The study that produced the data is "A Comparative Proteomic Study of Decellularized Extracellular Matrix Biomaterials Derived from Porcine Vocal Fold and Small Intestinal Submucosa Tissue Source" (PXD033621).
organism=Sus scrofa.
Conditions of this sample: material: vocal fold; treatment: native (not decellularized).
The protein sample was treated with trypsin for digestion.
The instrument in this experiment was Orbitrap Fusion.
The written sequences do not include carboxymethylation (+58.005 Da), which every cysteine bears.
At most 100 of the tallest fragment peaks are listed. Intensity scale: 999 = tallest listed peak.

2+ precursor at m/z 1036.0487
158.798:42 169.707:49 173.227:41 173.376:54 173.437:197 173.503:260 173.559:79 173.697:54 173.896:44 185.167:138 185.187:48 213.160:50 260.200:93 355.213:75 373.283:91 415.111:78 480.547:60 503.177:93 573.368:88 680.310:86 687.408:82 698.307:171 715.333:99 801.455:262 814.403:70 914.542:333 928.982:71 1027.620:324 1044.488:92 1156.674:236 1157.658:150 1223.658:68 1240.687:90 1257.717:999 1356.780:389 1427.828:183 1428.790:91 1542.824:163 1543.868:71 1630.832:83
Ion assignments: 260.200 is y2+, 373.283 is y3+, 573.368 is y5+, 687.408 is y6+, 801.455 is y7+, 914.542 is y8+, 1027.620 is y9+, 1156.674 is y10+, 1257.717 is y11+, 1356.780 is y12+, 1427.828 is y13+, 1542.824 is y14+, 213.160 is b2+, 715.333 is b7+, 814.403 is b8+, 1044.488 is b10+, 1240.687 is y11-NH3+, 698.307 is b7-NH3+, 185.167 is a2+
Shortlist:
  IVDNSDAVTEILNNAELLK (99%)
Chemical formula: C89H151N23O33; Theoretical neutral mass: 2070.0845 Da; Precursor neutral mass: 2070.083 Da